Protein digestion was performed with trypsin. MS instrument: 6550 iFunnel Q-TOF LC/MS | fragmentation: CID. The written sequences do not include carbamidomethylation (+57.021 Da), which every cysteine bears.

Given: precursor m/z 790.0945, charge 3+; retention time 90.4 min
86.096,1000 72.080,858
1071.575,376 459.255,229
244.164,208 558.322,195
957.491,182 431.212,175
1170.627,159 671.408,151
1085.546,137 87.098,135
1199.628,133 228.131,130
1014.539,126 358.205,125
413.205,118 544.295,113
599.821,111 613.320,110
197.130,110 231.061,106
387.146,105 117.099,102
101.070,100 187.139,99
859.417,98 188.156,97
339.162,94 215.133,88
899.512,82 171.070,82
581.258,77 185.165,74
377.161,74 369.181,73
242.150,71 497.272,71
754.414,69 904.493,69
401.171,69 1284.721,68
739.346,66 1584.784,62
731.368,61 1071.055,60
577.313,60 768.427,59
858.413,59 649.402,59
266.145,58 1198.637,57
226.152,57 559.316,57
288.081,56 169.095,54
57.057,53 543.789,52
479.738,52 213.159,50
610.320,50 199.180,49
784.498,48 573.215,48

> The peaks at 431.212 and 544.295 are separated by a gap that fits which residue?
A residue mass of 113.084, that of leucine or isoleucine (L/I), matches the observed gap of 113.083.

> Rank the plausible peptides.
LTSEIGEQVQIVGDDLLVTNPK (very strong)

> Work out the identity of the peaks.
immonium L/I 86.096
immonium V 72.080
y10 1071.575
y4 459.255
y2 244.164
y5 558.322
b9 957.491
b4 431.212
y11 1170.627
y6 671.408
b10 1085.546
immonium L/I+i 87.098
internal QV 228.131
y9 1014.539
y3 358.205
b4-H2O 413.205
b5 544.295
b2-H2O 197.130
internal DD 231.061
immonium Q 101.070
y8 899.512
internal IV-CO 185.165
internal QI 242.150
y17-NH3²⁺ 904.493
b15 1584.784
y11-NH3²⁺ 577.313
b8 858.413
b11 1198.637
y2-H2O 226.152
internal GDD 288.081
internal IV 213.159
y7 784.498

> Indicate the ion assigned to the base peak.
The annotation at m/z 86.096 is immonium L/I, which stands for the immonium ion of leucine or isoleucine.

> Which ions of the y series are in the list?
y2, y3, y4, y5, y6, y7, y8, y9, y10 and y11.

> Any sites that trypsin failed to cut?
Count: 0.